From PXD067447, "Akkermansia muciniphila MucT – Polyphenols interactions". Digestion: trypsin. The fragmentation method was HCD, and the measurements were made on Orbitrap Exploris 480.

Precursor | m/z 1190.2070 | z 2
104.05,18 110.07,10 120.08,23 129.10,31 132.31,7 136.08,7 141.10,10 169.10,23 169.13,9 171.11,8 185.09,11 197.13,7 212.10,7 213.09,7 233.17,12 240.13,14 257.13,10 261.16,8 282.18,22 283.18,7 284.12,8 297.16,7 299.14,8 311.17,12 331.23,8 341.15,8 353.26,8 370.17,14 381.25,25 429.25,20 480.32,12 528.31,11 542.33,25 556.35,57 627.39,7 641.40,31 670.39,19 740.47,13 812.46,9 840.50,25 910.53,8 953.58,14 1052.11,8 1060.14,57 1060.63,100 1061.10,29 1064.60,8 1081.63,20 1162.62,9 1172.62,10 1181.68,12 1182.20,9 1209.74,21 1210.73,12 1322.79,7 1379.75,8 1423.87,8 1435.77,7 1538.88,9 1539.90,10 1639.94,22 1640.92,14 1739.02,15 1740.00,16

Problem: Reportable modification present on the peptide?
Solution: None.

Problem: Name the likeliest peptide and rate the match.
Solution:
#1 FLPALVVTDTLKQLGLNPGAALK (prob. 99%)

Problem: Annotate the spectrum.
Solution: 120.08 = imm. F, 129.10 = y(1)-18, 141.10 = internal-PA-28, 169.10 = internal-PA, 171.11 = internal-LG, 212.10 = internal-NP, 233.17 = a(2), 261.16 = b(2), 282.18 = internal-LPA, 297.16 = internal-PGAA, 331.23 = y(3), 381.25 = internal-PALV, 429.25 = b(4), 480.32 = internal-PALVV, 542.33 = b(5), 556.35 = y(6), 641.40 = b(6), 670.39 = y(7), 740.47 = b(7), 840.50 = y(9), 910.53 = y(18)-18^2, 953.58 = y(10), 1052.11 = b(21)-17^2, 1060.14 = y(21)^2, 1064.60 = y(11)-17, 1081.63 = y(11), 1181.68 = parent-17^2, 1209.74 = y(12), 1423.87 = y(14), 1538.88 = y(15), 1539.90 = b(14), 1639.94 = y(16), 1739.02 = y(17)

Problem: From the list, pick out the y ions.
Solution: y3, y6, y7, y9, y10, y11, y12, y14, y15, y16, y17 and y21.

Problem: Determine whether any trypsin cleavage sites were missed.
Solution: The count is 1, after K12.

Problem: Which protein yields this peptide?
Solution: Alpha-2-macroglobulin domain protein (Amuc_1565, B2ULJ9), residues 1564 to 1586.